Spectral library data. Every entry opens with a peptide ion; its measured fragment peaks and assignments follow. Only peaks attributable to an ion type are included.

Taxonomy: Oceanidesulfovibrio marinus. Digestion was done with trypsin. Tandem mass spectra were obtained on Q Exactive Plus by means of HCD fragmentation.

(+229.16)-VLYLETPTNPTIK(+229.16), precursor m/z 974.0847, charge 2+
136.076	41	immonium Y
230.170	766	tag ion
301.243	265	a1
313.150	58	int(PTN)
329.238	704	b1
376.275	999	y1
442.322	602	b2
489.359	160	y2
577.391	59	a3
590.404	42	y3
605.386	466	b3
687.459	613	y4
718.469	376	b4
784.478	43	y5-NH3
801.504	103	y5
819.515	43	a5
847.512	575	b5
920.566	44	a6
948.560	576	b6
965.081	183	p-H2O++
965.579	265	p-H2O++ M+1
999.602	684	y7
1100.650	281	y8
1146.662	51	b8
1229.692	223	y9
1260.702	173	b9
1342.777	152	y10
1505.844	139	y11
1571.884	55	b12
1618.925	107	y12
Estimated probability: 0.99